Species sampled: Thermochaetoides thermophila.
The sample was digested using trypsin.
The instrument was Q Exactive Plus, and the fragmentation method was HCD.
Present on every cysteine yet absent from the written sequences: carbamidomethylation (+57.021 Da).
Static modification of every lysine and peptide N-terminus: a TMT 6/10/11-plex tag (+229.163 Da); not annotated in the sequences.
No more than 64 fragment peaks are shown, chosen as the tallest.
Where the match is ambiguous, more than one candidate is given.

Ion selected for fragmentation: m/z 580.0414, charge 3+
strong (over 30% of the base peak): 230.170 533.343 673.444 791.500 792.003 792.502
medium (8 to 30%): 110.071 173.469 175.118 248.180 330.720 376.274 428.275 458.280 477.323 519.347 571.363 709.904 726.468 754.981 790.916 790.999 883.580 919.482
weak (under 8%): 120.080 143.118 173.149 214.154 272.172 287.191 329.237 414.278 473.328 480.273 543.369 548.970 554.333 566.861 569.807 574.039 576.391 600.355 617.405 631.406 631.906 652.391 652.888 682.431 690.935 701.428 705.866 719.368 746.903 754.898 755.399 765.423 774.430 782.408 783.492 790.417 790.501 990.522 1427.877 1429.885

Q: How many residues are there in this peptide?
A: 11 residues in total.

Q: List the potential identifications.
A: GPGGKPLPVTK - confident, 99%

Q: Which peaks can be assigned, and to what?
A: [(673.444, "y4"), (230.170, "whole tag"), (533.343, "b7^2+"), (883.580, "y6"), (428.275, "b5^2+"), (376.274, "y1"), (726.468, "y10^2+"), (477.323, "y2"), (287.191, "b1"), (631.906, "b9^2+ isotope"), (480.273, "b4-18"), (631.406, "b9^2+"), (576.391, "y3"), (574.039, "precursor-18^3+")]